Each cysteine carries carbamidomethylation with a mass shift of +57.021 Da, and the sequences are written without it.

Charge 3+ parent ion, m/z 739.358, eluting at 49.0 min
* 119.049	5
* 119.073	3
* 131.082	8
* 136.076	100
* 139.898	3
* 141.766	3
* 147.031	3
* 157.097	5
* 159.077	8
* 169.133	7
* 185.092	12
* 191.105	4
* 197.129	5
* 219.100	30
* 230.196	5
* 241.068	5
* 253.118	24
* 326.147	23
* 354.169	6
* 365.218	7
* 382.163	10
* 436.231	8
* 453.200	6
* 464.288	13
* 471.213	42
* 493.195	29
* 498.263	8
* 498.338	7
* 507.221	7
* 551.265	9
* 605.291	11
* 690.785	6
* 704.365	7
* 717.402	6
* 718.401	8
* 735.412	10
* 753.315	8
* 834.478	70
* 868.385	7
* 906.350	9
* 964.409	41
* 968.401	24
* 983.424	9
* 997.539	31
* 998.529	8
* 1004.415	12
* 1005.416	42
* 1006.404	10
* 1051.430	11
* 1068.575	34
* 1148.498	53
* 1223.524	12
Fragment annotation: {"y3 +FNR": 436.231, "y4 +D": 551.265, "y6 +SD": 753.315, "y8 +PN": 964.409, "y9 +S": 1051.430, "y10 +P": 1148.498, "b2 +VP": 197.129, "b5 +PGL": 464.288, "b8 +PSS": 735.412, "b9 +V": 834.478, "b10 +Y": 997.539, "b11 +A": 1068.575, "y16-17^2+": 868.385, "b8-18": 717.402, "a2": 169.133, "int. PS-28": 157.097, "int. PS": 185.092, "int. PPGL": 365.218, "int. PSSVYA": 605.291, "imm Y": 136.076}
Possible identities:
1. VPPGLPSSVYAPSPNSDDFNR, probability 99%
PTMs: none; Chemical formula: C98H146N26O33; Explained intensity: 54%; Bonds covered: 11 of 20

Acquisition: Source organism: Homo sapiens. Proteolysis: trypsin. Fragmentation: HCD.